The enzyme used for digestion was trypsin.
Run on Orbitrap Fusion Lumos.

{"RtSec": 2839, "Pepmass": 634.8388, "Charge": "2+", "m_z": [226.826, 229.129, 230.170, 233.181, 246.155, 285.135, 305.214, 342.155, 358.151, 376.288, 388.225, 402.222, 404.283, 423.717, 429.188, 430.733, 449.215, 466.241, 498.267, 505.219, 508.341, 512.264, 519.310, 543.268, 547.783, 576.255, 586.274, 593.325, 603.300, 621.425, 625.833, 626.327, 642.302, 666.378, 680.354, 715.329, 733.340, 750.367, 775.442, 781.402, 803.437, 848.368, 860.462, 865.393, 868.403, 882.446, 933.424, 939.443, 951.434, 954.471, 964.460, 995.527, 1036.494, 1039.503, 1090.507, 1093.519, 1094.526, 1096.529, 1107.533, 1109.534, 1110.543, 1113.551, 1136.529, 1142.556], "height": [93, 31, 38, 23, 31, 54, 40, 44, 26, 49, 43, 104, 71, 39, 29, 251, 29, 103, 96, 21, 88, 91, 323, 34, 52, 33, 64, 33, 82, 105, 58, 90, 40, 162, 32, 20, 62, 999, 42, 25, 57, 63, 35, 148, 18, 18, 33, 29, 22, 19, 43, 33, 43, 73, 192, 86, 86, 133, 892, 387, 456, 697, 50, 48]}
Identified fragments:
| m/z | ion |
|---|---|
| 246.155 | y(2) |
| 466.241 | y(4) |
| 603.300 | y(5) |
| 750.367 | y(6) |
| 865.393 | y(7) |
| 404.283 | b(1) |
| 519.310 | b(2) |
| 666.378 | b(3) |
| 803.437 | b(4) |
| 402.222 | b(4)++ |
| 860.462 | b(5) |
| 430.733 | b(5)++ |
| 512.264 | b(6)++ |
| 547.783 | b(7)++ |
| 229.129 | y(2)-NH3 |
| 449.215 | y(4)-NH3 |
| 586.274 | y(5)-NH3 |
| 733.340 | y(6)-NH3 |
| 848.368 | y(7)-NH3 |
| 376.288 | a(1) |
| 775.442 | a(4) |
| 625.833 | precursor-H2O++ |
| 626.327 | precursor-NH3++ |
| 285.135 | int. FH |
| 342.155 | int. FHG |
| 358.151 | int. HGY |
| 429.188 | int. HGYA |
| 505.219 | int. FHGY |
| 305.214 | cleaved tag |
Suggested sequence: [TMTpro]-VDFHGYAR
Reliability: 99%
PTMs: a TMTpro tag on the N-terminus
Formula: C52[13C]7H86N14[15N]2O15
Monoisotopic mass: 1267.6634 Da
Precursor error: -0.3 ppm
Backbone bonds with an ion: 7 of 7
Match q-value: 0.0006
Peptide ends: one end was not made by the enzyme
Order not fixed by the main ion series: none